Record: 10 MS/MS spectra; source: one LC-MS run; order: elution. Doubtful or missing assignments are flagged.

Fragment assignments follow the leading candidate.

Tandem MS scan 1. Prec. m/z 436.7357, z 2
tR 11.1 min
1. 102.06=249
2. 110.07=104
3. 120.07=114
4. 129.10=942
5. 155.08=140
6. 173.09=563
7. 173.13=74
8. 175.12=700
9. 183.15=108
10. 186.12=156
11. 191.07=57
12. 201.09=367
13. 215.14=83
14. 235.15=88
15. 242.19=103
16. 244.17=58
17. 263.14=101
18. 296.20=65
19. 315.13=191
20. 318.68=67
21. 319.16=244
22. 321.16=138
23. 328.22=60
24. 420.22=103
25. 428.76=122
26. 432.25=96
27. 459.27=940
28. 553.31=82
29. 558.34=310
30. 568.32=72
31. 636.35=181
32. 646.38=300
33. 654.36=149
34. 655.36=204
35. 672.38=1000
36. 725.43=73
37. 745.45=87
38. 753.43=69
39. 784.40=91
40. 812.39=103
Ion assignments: 175.12: y1 +R | 459.27: y4 +GNL | 558.34: y5 +V | 672.38: y6 +N | 201.09: b2 +AE | 315.13: b3 +N | 655.36: y6-NH3 | 784.40: y7-NH3 | 173.09: a2 | 102.06: imm. E
Rank 1: AENVGNLR - very strong, 98%
PTMs: none | Theoretical neutral mass: 871.4512 Da | Protein match: Probable 6-oxopurine nucleoside phosphorylase (SAMN02745219_01221, A0A1M6EJX7) | Neutral mass: 871.457 Da | Termini: one end was not made by the enzyme

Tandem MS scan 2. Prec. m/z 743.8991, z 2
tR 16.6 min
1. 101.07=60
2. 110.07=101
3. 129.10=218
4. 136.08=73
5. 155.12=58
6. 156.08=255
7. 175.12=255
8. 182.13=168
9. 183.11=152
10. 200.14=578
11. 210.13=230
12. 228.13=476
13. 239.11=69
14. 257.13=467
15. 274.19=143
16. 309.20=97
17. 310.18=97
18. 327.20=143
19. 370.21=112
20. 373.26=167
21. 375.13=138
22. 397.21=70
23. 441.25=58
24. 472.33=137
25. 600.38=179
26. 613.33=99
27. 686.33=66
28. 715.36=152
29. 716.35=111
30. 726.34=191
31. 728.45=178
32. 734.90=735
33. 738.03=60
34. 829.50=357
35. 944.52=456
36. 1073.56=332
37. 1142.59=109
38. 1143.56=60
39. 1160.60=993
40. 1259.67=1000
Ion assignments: 175.12: y1 +R | 274.19: y2 +V | 373.26: y3 +V | 472.33: y4 +V | 600.38: y5 +Q | 728.45: y6 +Q | 829.50: y7 +T | 944.52: y8 +D | 1073.56: y9 +E | 1160.60: y10 +S | 1259.67: y11 +V | 228.13: b2 +QV | 327.20: b3 +V | 1142.59: y10-H2O | 1143.56: y10-NH3 | 210.13: b2-H2O | 309.20: b3-H2O | 310.18: b3-NH3 | 397.21: b4-NH3 | 101.07: a1 | 200.14: a2 | 734.90: precursor-H2O 2+ | 257.13: int QQ
Rank 1: QVVSEDTQQVVVR - very strong, 99%
PTMs: none | Theoretical neutral mass: 1485.7787 Da | Protein match: LysM domain-containing protein (SAMN02745219_03233, A0A1M6LT31) | Neutral mass: 1485.784 Da | Termini: one end was not made by the enzyme

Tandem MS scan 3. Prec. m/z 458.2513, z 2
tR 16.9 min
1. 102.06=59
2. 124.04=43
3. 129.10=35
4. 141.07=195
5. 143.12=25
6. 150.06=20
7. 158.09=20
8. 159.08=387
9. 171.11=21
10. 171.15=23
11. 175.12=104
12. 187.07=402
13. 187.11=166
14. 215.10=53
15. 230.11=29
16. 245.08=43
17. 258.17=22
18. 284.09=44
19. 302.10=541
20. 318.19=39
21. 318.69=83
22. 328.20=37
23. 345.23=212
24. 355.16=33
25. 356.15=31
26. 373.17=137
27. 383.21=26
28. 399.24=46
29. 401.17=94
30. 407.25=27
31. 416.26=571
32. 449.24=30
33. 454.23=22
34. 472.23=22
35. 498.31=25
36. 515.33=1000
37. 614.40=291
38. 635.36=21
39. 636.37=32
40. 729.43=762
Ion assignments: 175.12: y1 +R | 345.23: y3 +GI | 416.26: y4 +A | 515.33: y5 +V | 258.17: y5 2+ | 614.40: y6 +V | 729.43: y7 +D | 187.07: b2 +GE | 302.10: b3 +D | 401.17: b4 +V | 158.09: y1-NH3 | 328.20: y3-NH3 | 399.24: y4-NH3 | 498.31: y5-NH3 | 284.09: b3-H2O | 159.08: a2 | 373.17: a4 | 449.24: precursor-H2O 2+ | 143.12: int VA-CO | 171.11: int VA | 187.11: int DV-CO | 215.10: int DV | 245.08: int ED | 102.06: imm. E
Rank 1: GEDVVAGIR - very strong, 99%
PTMs: none | Theoretical neutral mass: 914.4821 Da | Neutral mass: 914.488 Da | Termini: one end was not made by the enzyme

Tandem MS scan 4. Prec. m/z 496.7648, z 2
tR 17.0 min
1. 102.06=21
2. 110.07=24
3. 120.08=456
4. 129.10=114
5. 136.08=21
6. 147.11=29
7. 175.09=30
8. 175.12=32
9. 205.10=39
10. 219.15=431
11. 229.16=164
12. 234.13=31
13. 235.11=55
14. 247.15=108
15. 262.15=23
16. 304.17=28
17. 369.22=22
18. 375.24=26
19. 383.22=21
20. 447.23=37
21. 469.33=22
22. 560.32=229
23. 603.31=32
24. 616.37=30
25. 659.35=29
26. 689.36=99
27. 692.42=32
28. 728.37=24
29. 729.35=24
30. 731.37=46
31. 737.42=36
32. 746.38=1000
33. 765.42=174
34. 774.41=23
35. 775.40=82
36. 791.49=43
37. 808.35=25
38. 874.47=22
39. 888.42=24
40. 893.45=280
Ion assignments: 262.15: y2 +RS | 560.32: y5 +GQI | 689.36: y6 +E | 746.38: y7 +G | 893.45: y8 +F | 447.23: y8 2+ | 247.15: b2 +VF | 304.17: b3 +G | 731.37: b7 | 728.37: y7-H2O | 219.15: a2 | 205.10: int FG | 102.06: imm. E | 120.08: imm. F
Rank 1: VFGEGQIRS - very strong, 99%
PTMs: none | Theoretical neutral mass: 991.5087 Da | Protein match: Gamma-glutamyl phosphate reductase (proA, A0A1M6FHS5) | Neutral mass: 991.515 Da | Termini: one end was not made by the enzyme

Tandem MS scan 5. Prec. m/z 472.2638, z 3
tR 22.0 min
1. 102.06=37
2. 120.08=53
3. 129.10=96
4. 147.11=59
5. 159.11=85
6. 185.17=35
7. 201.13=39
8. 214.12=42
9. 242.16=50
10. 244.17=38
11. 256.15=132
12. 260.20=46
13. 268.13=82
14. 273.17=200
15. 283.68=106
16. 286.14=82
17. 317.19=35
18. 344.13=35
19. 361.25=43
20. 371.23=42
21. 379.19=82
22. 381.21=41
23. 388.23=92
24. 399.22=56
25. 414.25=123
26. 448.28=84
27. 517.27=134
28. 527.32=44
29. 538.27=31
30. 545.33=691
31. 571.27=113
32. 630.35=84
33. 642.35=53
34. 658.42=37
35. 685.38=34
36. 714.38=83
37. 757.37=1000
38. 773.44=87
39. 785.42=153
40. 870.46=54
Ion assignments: 147.11: y1 +K | 260.20: y2 +I | 361.25: y3 +T | 448.28: y4 +S | 545.33: y5 +P | 273.17: y5 2+ | 658.42: y6 +I | 773.44: y7 +D | 414.25: b4 | 256.15: b5 2+ +P | 642.35: b6 +M | 757.37: b7 +D | 379.19: b7 2+ | 870.46: b8 +I | 129.10: y1-H2O | 527.32: y5-H2O | 159.11: a2 | 268.13: int PST-H2O | 286.14: int PST | 344.13: int PMD | 399.22: int IPST
Rank 1: SVRAPMDIPSTIK - very strong, 99%
PTMs: none | Theoretical neutral mass: 1413.7650 Da | Protein match: Putative adenylylsulfate reductase-associated electron transfer protein QmoB (SAMN02745219_03060, A0A1M6L585) | Neutral mass: 1413.770 Da | Termini: one end was not made by the enzyme

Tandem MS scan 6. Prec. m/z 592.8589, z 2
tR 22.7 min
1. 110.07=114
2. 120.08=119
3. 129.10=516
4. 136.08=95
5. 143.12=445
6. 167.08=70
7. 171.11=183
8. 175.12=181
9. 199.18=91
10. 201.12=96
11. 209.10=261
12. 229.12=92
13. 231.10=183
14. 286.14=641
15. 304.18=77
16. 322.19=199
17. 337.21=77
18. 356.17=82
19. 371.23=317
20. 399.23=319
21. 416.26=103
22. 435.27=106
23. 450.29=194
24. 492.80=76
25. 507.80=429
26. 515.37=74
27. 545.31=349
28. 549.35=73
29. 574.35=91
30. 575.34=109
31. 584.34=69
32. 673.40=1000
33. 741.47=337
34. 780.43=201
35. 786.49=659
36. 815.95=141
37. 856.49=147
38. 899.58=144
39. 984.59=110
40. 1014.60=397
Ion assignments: 175.12: y1 +R | 416.26: y3 +QI | 545.31: y4 +E | 673.40: y5 +K | 337.21: y5 2+ | 786.49: y6 +I | 899.58: y7 +L | 450.29: y7 2+ | 1014.60: y8 +D | 507.80: y8 2+ | 171.11: b2 +GI | 286.14: b3 +D | 399.23: b4 +L | 143.12: a2 | 371.23: a4 | 584.34: precursor-NH3 2+ | 201.12: int ID-CO | 229.12: int ID
Rank 1: GIDLIKEQIR - very strong, 99%
PTMs: none | Theoretical neutral mass: 1183.6925 Da | Protein match: Biotin carboxylase (SAMN02745219_01776, A0A1M6GLE0) | Neutral mass: 1183.703 Da | Termini: one end was not made by the enzyme

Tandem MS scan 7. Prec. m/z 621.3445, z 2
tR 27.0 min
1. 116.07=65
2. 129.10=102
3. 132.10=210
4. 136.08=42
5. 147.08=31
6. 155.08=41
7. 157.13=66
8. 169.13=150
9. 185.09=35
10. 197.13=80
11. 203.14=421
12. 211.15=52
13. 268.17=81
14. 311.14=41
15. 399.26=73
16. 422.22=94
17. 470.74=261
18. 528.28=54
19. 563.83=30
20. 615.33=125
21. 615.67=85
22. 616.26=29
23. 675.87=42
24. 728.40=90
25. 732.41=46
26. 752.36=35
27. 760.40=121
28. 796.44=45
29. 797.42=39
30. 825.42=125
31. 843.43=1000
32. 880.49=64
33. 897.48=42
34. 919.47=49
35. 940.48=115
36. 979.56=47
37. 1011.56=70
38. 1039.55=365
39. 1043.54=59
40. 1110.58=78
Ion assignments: 132.10: y1 +L | 203.14: y2 +A | 399.26: y4 +PV | 528.28: b5 | 728.40: b7 +SL | 843.43: b8 +D | 422.22: b8 2+ | 940.48: b9 +P | 470.74: b9 2+ | 1039.55: b10 +V | 1110.58: b11 +A | 211.15: b2-NH3 | 825.42: b8-H2O | 169.13: int PV-CO | 197.13: int PV | 268.17: int PVA
Rank 1: KVNGESLDPVAL - very strong, 99%
PTMs: none | Theoretical neutral mass: 1240.6663 Da | Protein match: Argininosuccinate synthase (argG, A0A1M6J1U4) | Neutral mass: 1240.674 Da | Termini: one end was not made by the enzyme

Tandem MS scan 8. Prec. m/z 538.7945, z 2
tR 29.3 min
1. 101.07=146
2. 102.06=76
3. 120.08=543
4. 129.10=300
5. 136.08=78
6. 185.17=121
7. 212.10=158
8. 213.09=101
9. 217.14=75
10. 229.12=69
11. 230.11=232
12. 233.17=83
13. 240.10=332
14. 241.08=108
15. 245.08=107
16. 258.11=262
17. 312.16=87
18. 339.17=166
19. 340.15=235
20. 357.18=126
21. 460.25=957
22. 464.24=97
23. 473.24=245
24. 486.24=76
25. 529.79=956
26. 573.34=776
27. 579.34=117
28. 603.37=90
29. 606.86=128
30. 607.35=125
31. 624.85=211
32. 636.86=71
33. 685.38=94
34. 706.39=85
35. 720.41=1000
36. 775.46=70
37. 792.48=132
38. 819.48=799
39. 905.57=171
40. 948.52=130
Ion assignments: 460.25: y4 | 573.34: y5 +L | 720.41: y6 +F | 819.48: y7 +V | 948.52: y8 +E | 258.11: b2 +QE | 357.18: b3 +V | 473.24: b8 2+ | 229.12: y2-H2O | 240.10: b2-H2O | 241.08: b2-NH3 | 339.17: b3-H2O | 340.15: b3-NH3 | 486.24: b4-H2O | 464.24: b8-H2O 2+ | 101.07: a1 | 230.11: a2 | 529.79: precursor-H2O 2+ | 102.06: imm. E | 120.08: imm. F
Rank 1: QEVFLGRDL - very strong, 99%
PTMs: none | Theoretical neutral mass: 1075.5662 Da | Protein match: Aspartate aminotransferase (SAMN02745219_03141, A0A1M6LFM0) | Neutral mass: 1075.574 Da | Termini: one end was not made by the enzyme

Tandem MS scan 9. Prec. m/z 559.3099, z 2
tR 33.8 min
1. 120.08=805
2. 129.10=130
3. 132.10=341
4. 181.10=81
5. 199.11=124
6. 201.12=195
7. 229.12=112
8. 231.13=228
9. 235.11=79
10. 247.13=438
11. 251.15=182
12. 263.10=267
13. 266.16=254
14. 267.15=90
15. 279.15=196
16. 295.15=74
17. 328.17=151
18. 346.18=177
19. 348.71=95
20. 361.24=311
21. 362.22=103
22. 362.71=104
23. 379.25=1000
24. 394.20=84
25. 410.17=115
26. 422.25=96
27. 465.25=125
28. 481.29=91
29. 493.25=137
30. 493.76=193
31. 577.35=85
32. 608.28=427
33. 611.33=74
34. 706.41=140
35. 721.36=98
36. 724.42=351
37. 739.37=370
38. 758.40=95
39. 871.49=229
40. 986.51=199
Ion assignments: 132.10: y1 +L | 247.13: y2 +D | 394.20: y3 +F | 739.37: y6 +PTF | 266.16: b2 +KH | 379.25: b3 +I | 577.35: b5 +PT | 724.42: b6 +F | 362.71: b6 2+ | 871.49: b7 +F | 986.51: b8 +D | 493.76: b8 2+ | 229.12: y2-H2O | 721.36: y6-H2O | 361.24: b3-H2O | 362.22: b3-NH3 | 706.41: b6-H2O | 181.10: int PT-H2O | 199.11: int PT | 235.11: int FD-CO | 251.15: int HI | 263.10: int FD | 267.15: int FF-CO | 295.15: int FF | 328.17: int PTF-H2O | 346.18: int PTF | 410.17: int FFD | 493.25: int PTFF | 608.28: int PTFFD | 120.08: imm. F
Rank 1: KHIPTFFDL - weak, 50% / KHIPTFFDI - weak, 50%
Leucine and isoleucine cannot be told apart here.
Neutral mass: 1116.605 Da

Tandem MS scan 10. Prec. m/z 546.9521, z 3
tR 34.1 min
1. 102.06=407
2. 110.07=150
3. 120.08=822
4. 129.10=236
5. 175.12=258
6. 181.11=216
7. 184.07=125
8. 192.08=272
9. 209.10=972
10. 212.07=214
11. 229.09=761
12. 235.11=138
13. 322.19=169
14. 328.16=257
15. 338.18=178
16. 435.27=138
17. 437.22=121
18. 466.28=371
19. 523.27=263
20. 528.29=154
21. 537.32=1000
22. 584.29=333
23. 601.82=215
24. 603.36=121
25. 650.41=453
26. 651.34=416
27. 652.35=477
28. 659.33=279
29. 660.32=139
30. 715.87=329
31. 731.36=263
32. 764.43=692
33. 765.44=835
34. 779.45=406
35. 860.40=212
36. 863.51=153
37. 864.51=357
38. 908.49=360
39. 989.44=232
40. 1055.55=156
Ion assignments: 175.12: y1 +R | 338.18: y2 +Y | 466.28: y3 +K | 537.32: y4 +A | 650.41: y5 +I | 779.45: y6 +E | 908.49: y7 +E | 1055.55: y8 +F | 528.29: y8 2+ | 601.82: y9 2+ +F | 659.33: y10 2+ +D | 715.87: y11 2+ +I | 523.27: y12 3+ +H | 209.10: b2 +AH | 322.19: b3 +I | 437.22: b4 +D | 584.29: b5 +F | 731.36: b6 +F | 860.40: b7 +E | 989.44: b8 +E | 181.11: a2 | 102.06: imm. E | 110.07: imm. H | 120.08: imm. F
Rank 1: AHIDFFEEIAKYR - very strong, 99%
PTMs: none | Theoretical neutral mass: 1637.8202 Da | Neutral mass: 1637.834 Da | Termini: one end was not made by the enzyme

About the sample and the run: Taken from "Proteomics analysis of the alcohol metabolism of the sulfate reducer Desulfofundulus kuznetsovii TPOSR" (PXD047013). Origin (species): Desulfofundulus sp. TPOSR. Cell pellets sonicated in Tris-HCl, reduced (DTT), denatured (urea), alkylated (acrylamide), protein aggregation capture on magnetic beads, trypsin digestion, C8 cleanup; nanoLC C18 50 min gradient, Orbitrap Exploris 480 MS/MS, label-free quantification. The protease here was trypsin. Instrument: Orbitrap Exploris 480, HCD.